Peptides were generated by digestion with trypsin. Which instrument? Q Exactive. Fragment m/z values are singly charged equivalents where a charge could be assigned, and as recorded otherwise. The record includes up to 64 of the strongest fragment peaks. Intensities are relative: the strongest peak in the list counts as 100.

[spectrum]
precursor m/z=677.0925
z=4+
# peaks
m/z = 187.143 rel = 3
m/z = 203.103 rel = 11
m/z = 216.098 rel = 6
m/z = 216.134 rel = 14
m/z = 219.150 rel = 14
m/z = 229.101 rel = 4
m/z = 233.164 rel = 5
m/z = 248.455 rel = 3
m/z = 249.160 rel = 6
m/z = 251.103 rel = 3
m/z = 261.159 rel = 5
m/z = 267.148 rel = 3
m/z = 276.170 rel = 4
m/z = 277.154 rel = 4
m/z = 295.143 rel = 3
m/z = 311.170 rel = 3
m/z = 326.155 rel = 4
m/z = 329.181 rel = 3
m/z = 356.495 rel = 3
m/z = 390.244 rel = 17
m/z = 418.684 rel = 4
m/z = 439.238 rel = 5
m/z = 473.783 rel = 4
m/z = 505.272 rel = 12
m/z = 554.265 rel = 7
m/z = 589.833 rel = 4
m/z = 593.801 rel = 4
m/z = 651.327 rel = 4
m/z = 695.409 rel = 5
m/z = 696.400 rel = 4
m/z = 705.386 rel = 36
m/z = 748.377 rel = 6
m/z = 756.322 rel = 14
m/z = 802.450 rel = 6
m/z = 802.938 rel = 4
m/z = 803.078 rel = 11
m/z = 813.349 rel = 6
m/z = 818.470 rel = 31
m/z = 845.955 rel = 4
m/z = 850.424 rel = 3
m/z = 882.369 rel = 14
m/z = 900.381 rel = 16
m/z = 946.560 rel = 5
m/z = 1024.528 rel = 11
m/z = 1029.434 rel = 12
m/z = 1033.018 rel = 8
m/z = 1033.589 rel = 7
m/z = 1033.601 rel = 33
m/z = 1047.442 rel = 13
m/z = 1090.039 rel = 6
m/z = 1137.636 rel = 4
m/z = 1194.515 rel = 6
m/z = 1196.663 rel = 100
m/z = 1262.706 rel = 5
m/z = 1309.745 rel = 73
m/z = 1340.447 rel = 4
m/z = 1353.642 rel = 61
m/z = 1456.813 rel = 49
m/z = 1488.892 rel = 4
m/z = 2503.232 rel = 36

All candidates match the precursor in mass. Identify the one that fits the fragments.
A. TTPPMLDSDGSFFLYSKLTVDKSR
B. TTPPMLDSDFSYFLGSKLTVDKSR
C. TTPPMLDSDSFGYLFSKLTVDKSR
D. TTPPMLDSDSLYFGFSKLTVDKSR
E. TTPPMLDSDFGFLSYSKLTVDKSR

Best fit: A

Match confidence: 0.99
Explained peaks:
mz,ion
390.244,y3
505.272,y4
705.386,y6
818.470,y7
946.560,y8
473.783,y8^2+
1033.601,y9
1196.663,y10
1309.745,y11
1456.813,y12
802.450,y13^2+
845.955,y14^2+
1033.018,y18^2+
2503.232,y22
203.103,b2
589.833,y10-H2O^2+
216.134,internal-SK
229.101,internal-PM
233.164,internal-FL-CO
249.160,internal-LY-CO
251.103,internal-YS
261.159,internal-FL
267.148,internal-FF-CO
277.154,internal-LY
295.143,internal-FF
326.155,internal-PPM
439.238,internal-PPML
554.265,internal-PPMLD